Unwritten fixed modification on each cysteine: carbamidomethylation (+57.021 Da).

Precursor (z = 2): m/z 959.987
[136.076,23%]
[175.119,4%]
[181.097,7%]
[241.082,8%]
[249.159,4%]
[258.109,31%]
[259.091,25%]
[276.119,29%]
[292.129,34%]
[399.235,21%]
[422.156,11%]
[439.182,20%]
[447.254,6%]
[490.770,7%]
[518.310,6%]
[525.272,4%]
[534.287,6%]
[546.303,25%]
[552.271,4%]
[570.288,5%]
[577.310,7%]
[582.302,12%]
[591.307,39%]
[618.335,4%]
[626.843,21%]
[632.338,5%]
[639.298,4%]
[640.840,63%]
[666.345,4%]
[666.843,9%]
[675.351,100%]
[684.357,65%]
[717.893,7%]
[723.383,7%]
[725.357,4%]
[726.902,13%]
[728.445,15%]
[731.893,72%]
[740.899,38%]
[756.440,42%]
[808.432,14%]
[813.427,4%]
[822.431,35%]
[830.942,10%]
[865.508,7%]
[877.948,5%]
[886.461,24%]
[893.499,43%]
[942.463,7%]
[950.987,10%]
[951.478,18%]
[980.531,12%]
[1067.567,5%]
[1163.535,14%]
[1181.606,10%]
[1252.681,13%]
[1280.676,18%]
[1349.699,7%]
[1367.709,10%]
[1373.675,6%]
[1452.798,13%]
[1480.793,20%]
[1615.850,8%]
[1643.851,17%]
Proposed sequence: RIEFPIHSSNVSLYQE, probability 0.99
Chemical formula: C86H131N23O27
Monoisotopic mass: 1917.9585 Da
From protein: Large ribosomal subunit protein uL24c (rpl24, D1J741)
Location: 68-83
Neutral mass: 1917.959 Da
Peak assignments: 136.08 (imm. Y) | 258.11 (y2-H2O) | 259.09 (y2-NH3) | 276.12 (y2) | 292.13 (int YQ) | 399.24 (b3) | 422.16 (y3-NH3) | 439.18 (y3) | 490.77 (b8^2+) | 518.31 (a4) | 534.29 (b9^2+) | 546.30 (b4) | 552.27 (y4) | 582.30 (b10-H2O^2+) | 591.31 (b10^2+) | 639.30 (y5) | 640.84 (b11^2+) | 675.35 (b12-H2O^2+) | 684.36 (b12^2+) | 728.45 (a6) | 731.89 (b13-H2O^2+) | 740.90 (b13^2+) | 756.44 (b6) | 813.43 (b14-H2O^2+) | 822.43 (b14^2+) | 865.51 (a7) | 877.95 (b15-NH3^2+) | 886.46 (b15^2+) | 893.50 (b7) | 950.99 (p-H2O^2+) | 951.48 (p-NH3^2+) | 980.53 (b8) | 1067.57 (b9) | 1163.54 (y10) | 1181.61 (b10) | 1252.68 (a11) | 1280.68 (b11) | 1349.70 (b12-H2O) | 1367.71 (b12) | 1373.68 (y12) | 1452.80 (a13) | 1480.79 (b13) | 1615.85 (a14) | 1643.85 (b14)

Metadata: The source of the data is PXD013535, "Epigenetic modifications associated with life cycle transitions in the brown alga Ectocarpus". The sample comes from Ectocarpus siliculosus. enzyme=trypsin. The spectra come from Q Exactive HF-X, and fragmentation was by HCD.